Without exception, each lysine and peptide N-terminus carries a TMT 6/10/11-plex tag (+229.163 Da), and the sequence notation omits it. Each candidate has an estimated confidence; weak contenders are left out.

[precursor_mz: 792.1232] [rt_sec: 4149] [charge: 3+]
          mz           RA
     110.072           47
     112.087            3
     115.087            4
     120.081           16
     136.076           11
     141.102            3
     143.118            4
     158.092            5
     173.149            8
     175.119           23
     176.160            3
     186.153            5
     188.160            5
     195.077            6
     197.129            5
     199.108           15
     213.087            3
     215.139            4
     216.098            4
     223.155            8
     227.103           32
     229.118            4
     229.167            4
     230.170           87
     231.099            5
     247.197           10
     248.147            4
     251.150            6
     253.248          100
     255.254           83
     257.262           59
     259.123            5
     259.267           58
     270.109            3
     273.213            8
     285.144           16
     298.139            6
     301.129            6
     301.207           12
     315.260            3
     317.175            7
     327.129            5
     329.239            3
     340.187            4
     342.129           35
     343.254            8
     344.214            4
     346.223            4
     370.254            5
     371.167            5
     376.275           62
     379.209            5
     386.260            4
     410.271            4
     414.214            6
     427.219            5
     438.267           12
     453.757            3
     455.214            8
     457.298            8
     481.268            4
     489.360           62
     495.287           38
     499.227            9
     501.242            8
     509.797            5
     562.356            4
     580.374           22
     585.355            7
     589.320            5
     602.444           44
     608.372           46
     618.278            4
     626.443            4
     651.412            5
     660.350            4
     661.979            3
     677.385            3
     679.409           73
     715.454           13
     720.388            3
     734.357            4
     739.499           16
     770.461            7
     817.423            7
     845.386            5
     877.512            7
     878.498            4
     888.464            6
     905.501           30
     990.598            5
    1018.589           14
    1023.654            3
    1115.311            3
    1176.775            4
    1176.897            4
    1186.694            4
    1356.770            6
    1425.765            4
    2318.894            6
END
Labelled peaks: 376.275 y1 +K | 489.360 y2 +I | 602.444 y3 +L | 739.499 y4 +H | 370.254 y4(2+) | 1356.770 y9 | 301.207 b1 +A | 438.267 b2 +H | 495.287 b3 +G | 248.147 b3(2+) | 608.372 b4 +L | 679.409 b5 +A | 905.501 b7 +PE | 1018.589 b8 +I | 509.797 b8(2+) | 273.213 a1 | 410.271 a2 | 580.374 a4 | 651.412 a5 | 877.512 a7 | 990.598 a8 | 298.139 APE internal | 340.187 PEI internal | 342.129 PED internal | 379.209 HGLA internal | 414.214 LYH internal | 455.214 IPED internal | 618.278 PEDLY internal | 110.072 H immonium | 136.076 Y immonium | 230.170 intact tag
Match: AHGLAPEIPEDLYHLIK (prob. 0.99)
PTMs: only the fixed ones
Elemental formula: C105[13C]8H178N24[15N]2O29
Matched intensity: 50%
Backbone bonds with an ion: 11 of 16
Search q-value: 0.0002

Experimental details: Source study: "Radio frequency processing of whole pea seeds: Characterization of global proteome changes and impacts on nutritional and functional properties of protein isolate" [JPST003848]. The sample material stems from Lathyrus oleraceus subsp. oleraceus. Recorded for this sample: material: seed protein isolate. The proteins had been digested by trypsin. Spectrometer: Q Exactive.